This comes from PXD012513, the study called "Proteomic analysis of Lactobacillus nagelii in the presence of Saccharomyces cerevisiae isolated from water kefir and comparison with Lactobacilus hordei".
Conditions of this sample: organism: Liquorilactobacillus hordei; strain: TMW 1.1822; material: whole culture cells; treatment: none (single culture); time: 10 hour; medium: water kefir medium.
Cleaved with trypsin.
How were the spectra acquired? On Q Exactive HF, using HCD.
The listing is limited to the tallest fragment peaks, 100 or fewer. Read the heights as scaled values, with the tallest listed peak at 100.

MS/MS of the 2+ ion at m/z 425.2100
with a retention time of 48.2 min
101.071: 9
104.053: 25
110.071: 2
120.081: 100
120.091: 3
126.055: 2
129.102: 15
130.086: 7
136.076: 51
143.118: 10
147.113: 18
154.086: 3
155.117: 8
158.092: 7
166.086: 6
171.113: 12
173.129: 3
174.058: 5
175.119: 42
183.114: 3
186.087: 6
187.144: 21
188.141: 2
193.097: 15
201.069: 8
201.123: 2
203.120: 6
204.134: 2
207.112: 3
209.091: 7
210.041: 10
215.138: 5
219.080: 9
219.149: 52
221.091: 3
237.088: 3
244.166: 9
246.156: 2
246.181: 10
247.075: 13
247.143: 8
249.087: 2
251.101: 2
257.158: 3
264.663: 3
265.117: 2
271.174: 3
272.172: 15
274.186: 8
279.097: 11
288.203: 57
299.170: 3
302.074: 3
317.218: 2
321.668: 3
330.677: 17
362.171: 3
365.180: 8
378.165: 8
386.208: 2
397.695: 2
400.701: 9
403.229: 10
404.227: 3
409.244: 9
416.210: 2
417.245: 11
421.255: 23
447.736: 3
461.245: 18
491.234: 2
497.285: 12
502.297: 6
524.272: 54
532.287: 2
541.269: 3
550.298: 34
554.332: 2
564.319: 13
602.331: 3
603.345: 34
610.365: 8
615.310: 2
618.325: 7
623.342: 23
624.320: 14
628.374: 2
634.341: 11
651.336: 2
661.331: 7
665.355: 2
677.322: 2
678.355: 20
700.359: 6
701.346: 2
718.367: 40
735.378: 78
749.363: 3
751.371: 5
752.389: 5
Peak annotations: 104.053 is immonium M, 158.092 is y_1-NH3, 175.119 is y_1, 219.080 is a_2, 247.075 is b_2, 271.174 is y_2-NH3, 288.203 is y_2, 386.208 is y_3-NH3, 403.229 is y_3, 416.210 is precursor-H2O++, 502.297 is y_4, 603.345 is y_5, 700.359 is y_6-H2O, 701.346 is y_6-NH3, 718.367 is y_6
ID: MDTVDLR [99%]
Modifications: none
Molecular formula: C34H60N10O13S
Theoretical neutral mass: 848.4062 Da
Mass error: -0.9 ppm
Bonds covered: 6 of 6
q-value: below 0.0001
Protein match: Phosphate ABC transporter ATP-binding protein (BSQ49_08560, A0A3S6QQD5)
Taxon: Liquorilactobacillus hordei
Neutral mass: 848.405 Da
Stretches of unproven order: none
Further peaks fit a co-eluting peptide: LGQEFVR (2+, m/z 424.73): 171.113 is b_2, 274.186 is y_2, 299.170 is b_3, 421.255 is y_3, 550.298 is y_4, 678.355 is y_5, 735.378 is y_6